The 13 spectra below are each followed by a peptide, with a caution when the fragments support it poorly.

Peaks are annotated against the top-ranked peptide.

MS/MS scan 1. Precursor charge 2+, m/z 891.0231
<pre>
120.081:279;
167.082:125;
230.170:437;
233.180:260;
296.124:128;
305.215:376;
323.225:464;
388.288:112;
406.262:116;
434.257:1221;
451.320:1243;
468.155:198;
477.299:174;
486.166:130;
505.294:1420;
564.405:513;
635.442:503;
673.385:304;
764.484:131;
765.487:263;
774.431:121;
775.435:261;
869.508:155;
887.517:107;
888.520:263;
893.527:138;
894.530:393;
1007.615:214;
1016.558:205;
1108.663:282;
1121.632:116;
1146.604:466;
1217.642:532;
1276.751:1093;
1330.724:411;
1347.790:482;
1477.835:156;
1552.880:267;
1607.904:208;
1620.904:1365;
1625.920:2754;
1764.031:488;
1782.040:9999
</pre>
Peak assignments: 305.215 [intact tag], 406.262 [a1], 434.257 [b1], 451.320 [y1], 477.299 [a2], 505.294 [b2], 564.405 [y2], 635.442 [y3], 673.385 [b4], 764.484 [y4], 765.487 [y4 iso1], 774.431 [b5], 775.435 [b5 iso1], 869.508 [b6-H2O], 887.517 [b6], 888.520 [b6 iso1], 893.527 [y5], 894.530 [y5 iso1], 1016.558 [b7]
What it could be:
1) (tmtpro)-EAPATIEEALK(tmtpro) with an M+1 precursor | 0.99

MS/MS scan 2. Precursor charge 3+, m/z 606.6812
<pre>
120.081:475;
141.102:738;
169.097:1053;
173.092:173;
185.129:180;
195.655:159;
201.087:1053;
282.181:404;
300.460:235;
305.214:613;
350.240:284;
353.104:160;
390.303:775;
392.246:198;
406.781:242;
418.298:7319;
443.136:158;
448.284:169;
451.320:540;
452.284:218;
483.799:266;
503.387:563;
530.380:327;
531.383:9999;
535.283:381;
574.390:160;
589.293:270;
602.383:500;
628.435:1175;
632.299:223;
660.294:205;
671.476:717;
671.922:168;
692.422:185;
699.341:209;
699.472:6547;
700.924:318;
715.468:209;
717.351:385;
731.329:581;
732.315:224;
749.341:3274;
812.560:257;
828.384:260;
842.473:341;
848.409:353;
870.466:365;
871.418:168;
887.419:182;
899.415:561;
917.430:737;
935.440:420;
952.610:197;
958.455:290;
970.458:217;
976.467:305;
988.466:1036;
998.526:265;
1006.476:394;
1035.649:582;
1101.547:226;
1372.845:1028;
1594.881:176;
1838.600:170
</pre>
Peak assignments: 141.102 [internal-PA-CO], 169.097 [internal-PA], 185.129 [internal-AL], 282.181 [internal-IPA], 305.214 [intact tag], 353.104 [internal-QAE(al)], 390.303 [a1], 418.298 [b1], 503.387 [a2], 531.383 [b2], 628.435 [b3], 660.294 [internal-PPLQAE(al)], 671.476 [a4], 699.472 [b4], 731.329 [y7-H2O], 732.315 [y7-NH3], 749.341 [y7], 812.560 [b5], 848.409 [y8], 917.430 [y9-H2O], 935.440 [y9], 952.610 [b7-H2O], 988.466 [y10-H2O], 1006.476 [y10], 1101.547 [y11-H2O]
What it could be:
1) (tmtpro)-LIPALASVPPLQAEA plus an aluminium ion in place of three protons (+23.958 Da), site not determined | 0.90

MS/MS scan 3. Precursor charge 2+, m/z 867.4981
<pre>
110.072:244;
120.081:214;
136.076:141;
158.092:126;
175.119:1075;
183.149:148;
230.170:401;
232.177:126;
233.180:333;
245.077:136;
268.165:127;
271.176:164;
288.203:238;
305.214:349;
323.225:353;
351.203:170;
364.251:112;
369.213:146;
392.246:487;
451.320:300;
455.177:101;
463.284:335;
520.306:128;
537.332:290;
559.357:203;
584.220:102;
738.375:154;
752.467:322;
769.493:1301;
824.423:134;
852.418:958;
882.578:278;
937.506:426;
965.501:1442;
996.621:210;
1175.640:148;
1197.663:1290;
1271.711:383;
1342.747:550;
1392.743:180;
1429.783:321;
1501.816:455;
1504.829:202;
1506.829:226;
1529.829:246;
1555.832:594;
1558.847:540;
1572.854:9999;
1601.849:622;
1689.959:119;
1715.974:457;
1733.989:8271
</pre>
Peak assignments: 158.092 [y1-NH3], 175.119 [y1], 268.165 [internal-PIG], 271.176 [y2-NH3], 288.203 [y2], 305.214 [intact tag], 364.251 [a1], 369.213 [internal-PIGT], 392.246 [b1], 463.284 [b2], 520.306 [b3], 559.357 [y5], 738.375 [b4], 752.467 [y7-NH3], 769.493 [y7], 824.423 [a5], 852.418 [b5], 882.578 [y8], 937.506 [a6], 965.501 [b6], 996.621 [y9], 1175.640 [b8], 1197.663 [y10-NH3], 1271.711 [y11], 1342.747 [y12], 1733.989 [parent]
What it could be:
1) (tmtpro)-SAGW(diox)NIPIGTLLR | 0.90

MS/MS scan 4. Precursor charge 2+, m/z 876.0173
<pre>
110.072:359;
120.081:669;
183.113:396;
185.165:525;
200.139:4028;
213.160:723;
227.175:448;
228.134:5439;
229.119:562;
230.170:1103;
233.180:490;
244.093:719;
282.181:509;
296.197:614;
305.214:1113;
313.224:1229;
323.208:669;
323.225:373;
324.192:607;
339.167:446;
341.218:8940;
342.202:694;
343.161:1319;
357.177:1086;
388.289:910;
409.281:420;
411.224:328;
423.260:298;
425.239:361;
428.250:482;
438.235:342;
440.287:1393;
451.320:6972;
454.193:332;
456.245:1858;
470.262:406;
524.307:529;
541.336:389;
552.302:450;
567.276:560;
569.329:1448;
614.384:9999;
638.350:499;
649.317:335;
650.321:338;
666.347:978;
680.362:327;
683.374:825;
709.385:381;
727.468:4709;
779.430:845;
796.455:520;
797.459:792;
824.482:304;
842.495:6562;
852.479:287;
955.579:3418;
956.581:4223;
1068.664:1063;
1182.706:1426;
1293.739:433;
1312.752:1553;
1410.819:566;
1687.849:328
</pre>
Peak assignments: 185.165 [internal-LV-CO], 200.139 [a2], 213.160 [internal-LV], 227.175 [internal-LL], 228.134 [b2], 229.119 [internal-VE], 244.093 [internal-EN], 305.214 [intact tag], 313.224 [a3], 323.208 [b3-H2O], 324.192 [b3-NH3], 339.167 [internal-ENI-H2O], 341.218 [b3], 342.202 [internal-LVE], 343.161 [internal-VEN], 357.177 [internal-ENI], 423.260 [b4-NH3], 440.287 [b4], 451.320 [y1], 456.245 [internal-LVEN], 470.262 [internal-ENII], 541.336 [a5], 552.302 [b5-NH3], 569.329 [b5], 614.384 [y2], 666.347 [b6-NH3], 683.374 [b6], 727.468 [y3], 779.430 [b7-NH3], 796.455 [b7], 824.482 [y4-H2O], 842.495 [y4], 955.579 [y5], 1068.664 [y6], 1182.706 [y7], 1293.739 [y8-H2O], 1410.819 [y9]
What it could be:
1) NLLVENIIDIYK(tmtpro) | 0.99

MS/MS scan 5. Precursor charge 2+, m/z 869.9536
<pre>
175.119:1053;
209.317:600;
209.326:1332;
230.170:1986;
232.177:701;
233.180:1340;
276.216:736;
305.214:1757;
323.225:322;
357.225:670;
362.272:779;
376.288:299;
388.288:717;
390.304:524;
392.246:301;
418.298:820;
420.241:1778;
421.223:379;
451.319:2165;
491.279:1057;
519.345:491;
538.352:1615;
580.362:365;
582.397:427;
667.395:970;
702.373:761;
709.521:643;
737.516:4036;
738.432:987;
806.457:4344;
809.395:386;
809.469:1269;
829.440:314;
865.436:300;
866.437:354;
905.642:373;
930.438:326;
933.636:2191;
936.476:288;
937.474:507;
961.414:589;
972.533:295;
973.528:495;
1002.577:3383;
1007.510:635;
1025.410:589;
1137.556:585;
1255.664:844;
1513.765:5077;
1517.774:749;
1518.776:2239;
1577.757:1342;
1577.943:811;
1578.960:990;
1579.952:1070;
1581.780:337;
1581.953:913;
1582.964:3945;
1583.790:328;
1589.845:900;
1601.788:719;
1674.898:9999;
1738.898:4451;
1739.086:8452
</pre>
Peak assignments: 305.214 [intact tag], 392.246 [a1], 420.241 [b1], 451.319 [y1], 491.279 [b2], 538.352 [y2], 667.395 [y3], 702.373 [b4-CH4SO], 738.432 [y4], 809.469 [y5], 865.436 [b5-CH4SO], 866.437 [b5-CH4SO iso1], 936.476 [b6-CH4SO], 937.474 [b6-CH4SO iso1], 972.533 [y6], 973.528 [y6 iso1], 1007.510 [b7-CH4SO]
What it could be:
1) (tmtpro)-DAM(ox)QYAAESK(tmtpro) with an M+1 precursor | 0.90

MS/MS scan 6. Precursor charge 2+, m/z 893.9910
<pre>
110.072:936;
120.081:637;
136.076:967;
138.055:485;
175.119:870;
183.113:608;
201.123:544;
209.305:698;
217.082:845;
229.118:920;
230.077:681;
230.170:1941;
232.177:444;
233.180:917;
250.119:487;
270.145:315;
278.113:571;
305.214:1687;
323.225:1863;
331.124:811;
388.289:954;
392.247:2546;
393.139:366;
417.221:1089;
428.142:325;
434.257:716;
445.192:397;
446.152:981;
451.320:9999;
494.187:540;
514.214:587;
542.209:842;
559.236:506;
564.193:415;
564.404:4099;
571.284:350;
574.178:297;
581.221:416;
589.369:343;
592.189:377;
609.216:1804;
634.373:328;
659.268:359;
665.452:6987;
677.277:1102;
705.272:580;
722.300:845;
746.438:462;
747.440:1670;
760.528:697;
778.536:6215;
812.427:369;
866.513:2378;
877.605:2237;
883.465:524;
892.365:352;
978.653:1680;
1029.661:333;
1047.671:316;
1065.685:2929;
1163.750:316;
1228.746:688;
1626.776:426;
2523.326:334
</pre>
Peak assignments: 136.076 [immonium Y], 201.123 [a2], 217.082 [internal-DT], 229.118 [b2], 230.077 [internal-DN], 250.119 [internal-NY-CO], 278.113 [internal-NY], 305.214 [intact tag], 331.124 [internal-TDN], 393.139 [internal-DNY], 445.192 [b4], 446.152 [internal-DTDN], 451.320 [y1], 494.187 [internal-TDNY], 542.209 [b5-NH3], 559.236 [b5], 564.404 [y2], 665.452 [y3], 705.272 [b6-NH3], 722.300 [b6], 760.528 [y4-H2O], 778.536 [y4], 877.605 [y5], 892.365 [b8-H2O], 978.653 [y6], 1047.671 [y7-H2O], 1065.685 [y7], 1228.746 [y8]
What it could be:
1) IDTDNYSTVLTIK(tmtpro) | 0.99

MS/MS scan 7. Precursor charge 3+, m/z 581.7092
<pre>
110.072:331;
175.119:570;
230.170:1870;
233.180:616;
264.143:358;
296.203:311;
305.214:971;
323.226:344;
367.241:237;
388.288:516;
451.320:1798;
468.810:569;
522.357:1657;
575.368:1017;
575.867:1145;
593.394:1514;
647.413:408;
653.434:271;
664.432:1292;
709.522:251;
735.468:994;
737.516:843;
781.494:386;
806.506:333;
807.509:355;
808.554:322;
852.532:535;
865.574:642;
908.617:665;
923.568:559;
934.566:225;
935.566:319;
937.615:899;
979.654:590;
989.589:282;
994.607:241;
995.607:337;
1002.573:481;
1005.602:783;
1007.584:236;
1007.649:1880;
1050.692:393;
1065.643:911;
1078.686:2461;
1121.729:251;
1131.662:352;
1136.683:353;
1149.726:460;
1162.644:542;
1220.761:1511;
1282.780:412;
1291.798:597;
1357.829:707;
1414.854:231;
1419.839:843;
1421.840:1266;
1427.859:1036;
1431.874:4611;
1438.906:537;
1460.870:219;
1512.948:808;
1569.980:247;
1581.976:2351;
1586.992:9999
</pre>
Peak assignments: 305.214 [intact tag], 451.320 [y1], 468.810 [b4++], 522.357 [y2], 575.368 [b7++], 575.867 [b7++ iso1], 593.394 [y3], 664.432 [y4], 709.522 [a1], 735.468 [y5], 737.516 [b1], 806.506 [y6], 807.509 [y6 iso1], 808.554 [b2], 865.574 [b3], 934.566 [y8], 935.566 [y8 iso1], 979.654 [a5], 1005.602 [y9], 1007.649 [b5], 1050.692 [a6], 1078.686 [b6], 1121.729 [a7], 1149.726 [b7], 1220.761 [b8], 1291.798 [b9]
What it could be:
1) (tmtpro)-K(tmtpro)AGAAAAAAK(tmtpro) with an M+1 precursor | 0.99

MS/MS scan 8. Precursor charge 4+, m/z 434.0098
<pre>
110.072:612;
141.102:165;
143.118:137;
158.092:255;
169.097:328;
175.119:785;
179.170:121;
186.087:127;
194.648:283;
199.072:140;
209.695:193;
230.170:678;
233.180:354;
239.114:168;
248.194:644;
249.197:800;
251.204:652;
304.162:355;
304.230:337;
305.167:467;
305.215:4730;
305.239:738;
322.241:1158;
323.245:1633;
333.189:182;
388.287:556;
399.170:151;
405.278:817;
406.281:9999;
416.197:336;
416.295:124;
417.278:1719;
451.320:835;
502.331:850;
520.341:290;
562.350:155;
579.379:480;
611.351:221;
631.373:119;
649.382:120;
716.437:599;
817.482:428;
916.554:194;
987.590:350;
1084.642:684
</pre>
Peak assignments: 110.072 [immonium H], 305.215 [intact tag], 451.320 [y1], 502.331 [b2-H2O], 520.341 [b2], 562.350 [y2-NH3], 579.379 [y2], 631.373 [b3-H2O], 649.382 [b3], 716.437 [y3], 987.590 [y6], 1084.642 [y7]
What it could be:
1) (tmtpro)-KSEPAVTHQK(tmtpro) | 0.70
2) K(tmtpro)SEPAVTHQK(tmtpro) | 0.30

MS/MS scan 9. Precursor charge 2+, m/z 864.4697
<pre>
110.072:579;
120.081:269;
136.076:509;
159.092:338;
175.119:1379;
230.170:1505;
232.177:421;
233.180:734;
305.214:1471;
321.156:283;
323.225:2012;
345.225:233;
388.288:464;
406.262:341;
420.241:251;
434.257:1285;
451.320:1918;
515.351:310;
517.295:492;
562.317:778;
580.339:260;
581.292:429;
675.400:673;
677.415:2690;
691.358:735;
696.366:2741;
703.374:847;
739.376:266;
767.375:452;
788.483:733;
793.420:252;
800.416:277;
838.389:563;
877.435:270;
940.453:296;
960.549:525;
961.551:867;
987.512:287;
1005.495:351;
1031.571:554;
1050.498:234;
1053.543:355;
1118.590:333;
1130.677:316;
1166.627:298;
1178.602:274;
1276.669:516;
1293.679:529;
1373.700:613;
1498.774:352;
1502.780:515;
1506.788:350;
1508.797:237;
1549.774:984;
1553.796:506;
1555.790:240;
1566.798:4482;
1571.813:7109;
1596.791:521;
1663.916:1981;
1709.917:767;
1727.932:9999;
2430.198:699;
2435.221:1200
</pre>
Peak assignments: 136.076 [immonium Y], 175.119 [y1], 305.214 [intact tag], 321.156 [y2-NH3], 406.262 [a1], 434.257 [b1], 562.317 [b2], 675.400 [b3], 696.366 [y6], 788.483 [b4], 1031.571 [b6], 1293.679 [y11]
What it could be:
1) (tmtpro)-EQLLQDSLSAYR with an M+1 precursor | 0.99

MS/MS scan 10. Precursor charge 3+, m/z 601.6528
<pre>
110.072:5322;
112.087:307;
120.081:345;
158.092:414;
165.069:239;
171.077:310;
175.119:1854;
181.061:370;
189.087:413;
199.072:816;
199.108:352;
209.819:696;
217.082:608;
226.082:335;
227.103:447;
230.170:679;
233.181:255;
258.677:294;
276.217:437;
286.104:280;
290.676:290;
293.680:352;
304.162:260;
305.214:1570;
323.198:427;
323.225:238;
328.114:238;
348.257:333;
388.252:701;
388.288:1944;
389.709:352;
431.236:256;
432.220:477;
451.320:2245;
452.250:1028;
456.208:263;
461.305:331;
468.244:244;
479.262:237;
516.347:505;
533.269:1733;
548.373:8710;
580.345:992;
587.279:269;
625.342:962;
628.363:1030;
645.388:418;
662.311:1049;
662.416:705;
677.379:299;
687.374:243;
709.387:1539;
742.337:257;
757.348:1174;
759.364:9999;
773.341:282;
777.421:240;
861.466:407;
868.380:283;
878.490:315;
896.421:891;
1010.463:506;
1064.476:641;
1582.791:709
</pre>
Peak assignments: 290.676 [b2++], 305.214 [intact tag], 323.198 [y3-NH3++], 389.709 [b4-H2O++], 431.236 [y5-NH3++], 451.320 [y1], 516.347 [b2-CH4SO], 548.373 [y2], 580.345 [b2], 645.388 [y3-NH3], 662.416 [y3], 709.387 [b3], 861.466 [y5-NH3], 878.490 [y5]
What it could be:
1) M(ox)K(tmtpro)ESESENPK(tmtpro) | 0.99

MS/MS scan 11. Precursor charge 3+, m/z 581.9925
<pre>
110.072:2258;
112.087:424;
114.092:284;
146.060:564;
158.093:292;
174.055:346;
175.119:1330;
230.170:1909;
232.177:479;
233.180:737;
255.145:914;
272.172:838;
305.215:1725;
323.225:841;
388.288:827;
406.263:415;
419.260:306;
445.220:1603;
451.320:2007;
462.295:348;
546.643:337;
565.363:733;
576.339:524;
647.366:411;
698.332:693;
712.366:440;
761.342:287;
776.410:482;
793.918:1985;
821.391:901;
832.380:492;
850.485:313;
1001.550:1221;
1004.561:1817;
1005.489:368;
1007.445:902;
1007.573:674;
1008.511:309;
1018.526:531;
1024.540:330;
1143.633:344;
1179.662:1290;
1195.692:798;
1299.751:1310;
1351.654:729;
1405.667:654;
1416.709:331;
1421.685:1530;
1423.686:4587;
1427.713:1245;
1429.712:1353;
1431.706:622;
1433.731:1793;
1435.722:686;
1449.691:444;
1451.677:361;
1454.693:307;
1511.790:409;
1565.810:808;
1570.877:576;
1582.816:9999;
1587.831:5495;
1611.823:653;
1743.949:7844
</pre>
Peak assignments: 112.087 [immonium R-NH3], 158.093 [y1-NH3], 175.119 [y1], 255.145 [y2-NH3], 272.172 [y2], 305.215 [intact tag], 445.220 [y3-NH3], 462.295 [b3++], 821.391 [y7], 1195.692 [b6]
What it could be:
1) (tmtpro)-K(tmtpro)GESGQSW(kyn)PR | 0.40

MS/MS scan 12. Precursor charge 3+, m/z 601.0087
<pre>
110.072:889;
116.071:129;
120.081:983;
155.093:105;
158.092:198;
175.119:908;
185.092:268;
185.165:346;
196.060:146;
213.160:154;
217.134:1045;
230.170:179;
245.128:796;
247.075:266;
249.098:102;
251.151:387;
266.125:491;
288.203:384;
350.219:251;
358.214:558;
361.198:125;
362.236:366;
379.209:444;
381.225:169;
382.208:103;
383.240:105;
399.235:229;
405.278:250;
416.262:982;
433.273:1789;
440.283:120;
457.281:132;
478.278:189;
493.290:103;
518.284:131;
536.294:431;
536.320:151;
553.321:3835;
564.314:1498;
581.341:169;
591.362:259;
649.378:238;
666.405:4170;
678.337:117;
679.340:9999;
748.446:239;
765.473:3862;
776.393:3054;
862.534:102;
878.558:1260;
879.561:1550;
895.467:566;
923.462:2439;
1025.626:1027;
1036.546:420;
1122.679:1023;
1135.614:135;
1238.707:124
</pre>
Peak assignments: 110.072 [immonium H], 120.081 [immonium F], 158.092 [y1-NH3], 175.119 [y1], 185.165 [internal-LV-CO], 213.160 [internal-LV], 217.134 [internal-PF-CO], 245.128 [internal-PF], 247.075 [internal-MD], 251.151 [internal-LH], 266.125 [internal-HQ], 288.203 [y2], 350.219 [internal-VLH], 358.214 [internal-PFL], 362.236 [b1], 379.209 [internal-LHQ], 383.240 [y6++], 399.235 [y3-NH3], 405.278 [a2], 416.262 [y3], 433.273 [b2], 457.281 [internal-PFLV], 478.278 [internal-VLHQ], 536.294 [y4-NH3], 536.320 [a3], 553.321 [y4], 564.314 [b3], 649.378 [y5-NH3], 666.405 [y5], 679.340 [b4], 748.446 [y6-NH3], 765.473 [y6], 776.393 [b5], 878.558 [y7], 895.467 [a6], 923.462 [b6], 1025.626 [y8], 1036.546 [b7], 1122.679 [y9], 1135.614 [b8]
What it could be:
1) (tmtpro)-GAMDPFLVLHQLR | 0.99

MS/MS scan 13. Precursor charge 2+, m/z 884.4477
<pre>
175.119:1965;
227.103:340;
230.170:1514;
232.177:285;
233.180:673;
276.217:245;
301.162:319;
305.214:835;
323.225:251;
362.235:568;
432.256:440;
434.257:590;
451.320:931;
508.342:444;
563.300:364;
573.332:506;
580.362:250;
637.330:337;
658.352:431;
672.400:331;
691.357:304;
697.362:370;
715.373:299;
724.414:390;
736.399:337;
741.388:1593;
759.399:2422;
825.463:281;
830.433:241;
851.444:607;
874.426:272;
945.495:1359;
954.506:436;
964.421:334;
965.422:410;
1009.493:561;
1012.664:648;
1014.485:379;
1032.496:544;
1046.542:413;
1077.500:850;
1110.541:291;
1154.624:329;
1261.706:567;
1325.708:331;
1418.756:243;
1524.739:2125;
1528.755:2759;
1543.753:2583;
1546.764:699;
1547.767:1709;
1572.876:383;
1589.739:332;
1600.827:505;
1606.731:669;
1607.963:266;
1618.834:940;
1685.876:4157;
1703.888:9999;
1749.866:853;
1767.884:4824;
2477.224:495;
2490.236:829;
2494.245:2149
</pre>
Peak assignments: none
What it could be: unassigned

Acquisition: Taxon: Python bivittatus. Enzyme used for proteolysis: trypsin. Mass spectrometer: Q Exactive HF-X. The peak lists were processed by MaxQuant, which moves fragments of known charge to their 1+ m/z.